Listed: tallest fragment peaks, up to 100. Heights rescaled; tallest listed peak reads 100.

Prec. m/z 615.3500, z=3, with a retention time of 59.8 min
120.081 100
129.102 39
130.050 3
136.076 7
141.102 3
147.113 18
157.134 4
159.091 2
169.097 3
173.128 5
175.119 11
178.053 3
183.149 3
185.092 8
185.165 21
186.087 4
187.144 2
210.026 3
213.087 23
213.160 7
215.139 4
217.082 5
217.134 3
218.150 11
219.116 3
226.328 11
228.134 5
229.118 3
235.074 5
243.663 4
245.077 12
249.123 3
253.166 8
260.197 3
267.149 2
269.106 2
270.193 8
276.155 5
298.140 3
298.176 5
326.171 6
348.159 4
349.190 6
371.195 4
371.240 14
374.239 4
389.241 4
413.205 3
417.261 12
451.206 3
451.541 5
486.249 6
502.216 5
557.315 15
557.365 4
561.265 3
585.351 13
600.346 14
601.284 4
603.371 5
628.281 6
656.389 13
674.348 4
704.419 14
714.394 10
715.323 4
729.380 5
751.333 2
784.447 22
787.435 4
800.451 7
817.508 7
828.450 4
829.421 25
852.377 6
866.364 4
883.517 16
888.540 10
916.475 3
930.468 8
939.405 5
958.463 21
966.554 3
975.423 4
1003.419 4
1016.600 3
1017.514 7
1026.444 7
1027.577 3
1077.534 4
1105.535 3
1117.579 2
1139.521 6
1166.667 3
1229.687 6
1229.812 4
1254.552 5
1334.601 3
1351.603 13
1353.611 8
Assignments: 147.113 = y1; 276.155 = y2; 389.241 = y3; 603.371 = y5; 704.419 = y6; 817.508 = y7; 888.540 = y8; 1016.600 = y9; 729.380 = b6; 828.450 = b7; 129.102 = y1-H2O; 800.451 = a7
Proposed sequence: VKKEDEVQAITTLIEK
Estimated probability: 0.90
Not ruled out: none in contention
PTMs: none | Calculated monoisotopic mass: 1843.0302 Da | Bonds covered: 9 of 15 | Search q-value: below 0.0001 | From protein: Coiled-coil domain-containing protein 43 (Ccdc43, Q5BK07) | Residues: 92-107 | Observed mass: 1843.028 Da | Stretches of unproven order: V1-E6, T12-L13
Another precursor seems to contribute: LSM(ox)VQVWPVR, 2+, precursor 615.84. Ions: 175.119 = y1; 348.159 = b3; 371.240 = y3; 656.389 = y5; 784.447 = y6; 883.517 = y7; 1117.579 = y9

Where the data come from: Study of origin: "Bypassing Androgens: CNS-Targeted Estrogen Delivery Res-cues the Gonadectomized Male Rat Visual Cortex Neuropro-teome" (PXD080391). Species of origin: Rattus norvegicus. Conditions of this sample: strain: Brown Norway; material: visual cortex. Digestion: trypsin. The instrument was Orbitrap Exploris 480.